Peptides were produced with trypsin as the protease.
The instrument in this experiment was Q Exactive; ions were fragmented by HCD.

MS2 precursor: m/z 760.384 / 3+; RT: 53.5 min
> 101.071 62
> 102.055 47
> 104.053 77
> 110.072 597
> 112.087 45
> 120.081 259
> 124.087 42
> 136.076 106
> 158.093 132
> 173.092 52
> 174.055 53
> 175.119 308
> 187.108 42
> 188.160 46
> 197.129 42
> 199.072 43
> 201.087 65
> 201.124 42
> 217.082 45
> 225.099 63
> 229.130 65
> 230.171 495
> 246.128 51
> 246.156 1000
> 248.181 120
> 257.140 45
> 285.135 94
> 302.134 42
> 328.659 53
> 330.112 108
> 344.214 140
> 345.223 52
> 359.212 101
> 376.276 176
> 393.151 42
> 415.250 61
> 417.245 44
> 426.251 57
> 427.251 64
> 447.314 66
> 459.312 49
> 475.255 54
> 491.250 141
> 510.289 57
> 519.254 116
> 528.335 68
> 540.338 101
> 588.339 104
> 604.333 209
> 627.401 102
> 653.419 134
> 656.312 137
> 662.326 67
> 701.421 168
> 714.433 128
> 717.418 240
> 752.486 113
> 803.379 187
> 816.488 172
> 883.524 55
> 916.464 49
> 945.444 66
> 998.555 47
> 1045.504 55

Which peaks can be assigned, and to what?
y1 at 175.119, y2 at 246.156, y5 at 519.254, y6 at 656.312, y6++ at 328.659, y7 at 803.379, y8 at 916.464, y9 at 1045.504, b1 at 344.214, b2 at 491.250, b3 at 604.333, b4 at 717.418, b5 at 816.488, y1-NH3 at 158.093, y2-NH3 at 229.130, b2-CH4SO at 427.251, b3-CH4SO at 540.338, b4-CH4SO at 653.419, b5-CH4SO at 752.486, b6-CH4SO at 883.524, b7-CH4SO at 998.555, int TA at 173.092, int DT-H2O at 199.072, int AE at 201.087, int DT at 217.082, int HS at 225.099, int FH-CO at 257.140, int FH at 285.135, int TAE at 302.134, Imm-E at 102.055, Imm-M at 104.053, Imm-H at 110.072, Imm-R-NH3 at 112.087, Imm-F at 120.081, tag ion at 230.171

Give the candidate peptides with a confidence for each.
[TMT6plex]-NM[Oxidation]LLVMDTAEIFHSADAR
How sure: very strong, 99%

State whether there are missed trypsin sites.
The peptide contains none.

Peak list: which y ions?
y1, y2, y5, y6, y7, y8 and y9.